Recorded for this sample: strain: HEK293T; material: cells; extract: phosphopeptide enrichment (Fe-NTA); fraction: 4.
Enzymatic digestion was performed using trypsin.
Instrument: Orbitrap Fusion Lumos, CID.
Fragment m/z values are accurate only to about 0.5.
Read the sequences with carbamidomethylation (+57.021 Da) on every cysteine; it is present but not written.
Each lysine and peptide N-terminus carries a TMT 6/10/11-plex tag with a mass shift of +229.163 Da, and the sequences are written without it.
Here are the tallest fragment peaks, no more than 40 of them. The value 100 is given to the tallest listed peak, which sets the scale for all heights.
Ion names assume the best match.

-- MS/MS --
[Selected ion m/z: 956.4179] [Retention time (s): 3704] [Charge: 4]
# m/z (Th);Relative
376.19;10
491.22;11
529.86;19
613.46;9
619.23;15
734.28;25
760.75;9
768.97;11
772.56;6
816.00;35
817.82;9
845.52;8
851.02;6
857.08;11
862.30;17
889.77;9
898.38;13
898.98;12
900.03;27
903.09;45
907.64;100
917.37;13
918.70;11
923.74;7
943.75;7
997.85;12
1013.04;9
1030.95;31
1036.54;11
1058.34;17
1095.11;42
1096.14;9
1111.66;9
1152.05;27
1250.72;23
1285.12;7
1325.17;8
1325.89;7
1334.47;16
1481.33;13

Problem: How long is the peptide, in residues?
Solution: It has 29 residues.

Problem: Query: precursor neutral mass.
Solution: Using (m/z − 1.00728) × 4, the mass is 3821.642 Da.

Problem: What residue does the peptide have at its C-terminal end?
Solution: Lysine (K)

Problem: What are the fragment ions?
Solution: y1 at 376.19, y2 at 491.22, y3 at 619.23, y4 at 734.28, y5 at 862.30, y7 at 1058.34, y7²⁺ at 529.86, y8²⁺ at 613.46, y10²⁺ at 760.75, y11²⁺ at 817.82, y14²⁺ at 1013.04, b12²⁺ at 772.56, b13²⁺ at 816.00, b15²⁺ at 900.03, b17²⁺ at 1030.95, b18²⁺ at 1095.11, b19²⁺ at 1152.05, b24²⁺ at 1481.33, y11-H3PO4²⁺ at 768.97, b21-H3PO4²⁺ at 1250.72, b22-H3PO4²⁺ at 1334.47

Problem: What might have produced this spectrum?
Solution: EGETQGVAFEHESPADFQNS(+79.97)QS(+79.97)PVQDQDK
P(correct): 0.98
Runners-up: nothing close

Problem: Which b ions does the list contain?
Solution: b12, b13, b15, b17, b18, b19 and b24.

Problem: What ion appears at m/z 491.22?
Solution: The signal at m/z 491.22 is annotated y2: the last 2 residues (DK), charge 1+.